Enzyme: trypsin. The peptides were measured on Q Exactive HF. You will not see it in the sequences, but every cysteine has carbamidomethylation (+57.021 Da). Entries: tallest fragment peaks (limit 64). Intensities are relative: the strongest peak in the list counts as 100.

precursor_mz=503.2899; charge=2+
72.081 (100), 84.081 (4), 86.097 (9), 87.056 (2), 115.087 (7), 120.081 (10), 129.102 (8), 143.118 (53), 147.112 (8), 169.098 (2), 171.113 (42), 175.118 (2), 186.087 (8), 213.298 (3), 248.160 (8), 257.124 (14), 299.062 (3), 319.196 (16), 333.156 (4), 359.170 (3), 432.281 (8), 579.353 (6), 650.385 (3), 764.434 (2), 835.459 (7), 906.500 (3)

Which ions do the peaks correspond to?
72.081: V immonium, 84.081: K-NH3 immonium, 86.097: L/I immonium, 87.056: N immonium, 120.081: F immonium, 129.102: y1-H2O, 143.118: a2, 147.112: y1, 171.113: b2, 186.087: internal AN, 248.160: y2, 257.124: internal AAN, 319.196: y3, 333.156: internal NAF, 432.281: y4, 579.353: y5, 650.385: y6, 764.434: y7, 835.459: y8, 906.500: y9

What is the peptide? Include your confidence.
VAANAFLATK (0.99)

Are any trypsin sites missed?
No missed cleavages.

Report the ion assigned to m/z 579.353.
m/z 579.353: y5, the last 5 residues (FLATK), charge 1+.

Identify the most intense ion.
The peak at m/z 72.081 comes from V immonium, that is, the immonium ion of valine.

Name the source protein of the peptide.
UDP-glucose 6-dehydrogenase (MTE01_00740, A0A4Y3QGQ7, Microbacterium testaceum), residues 212 to 221.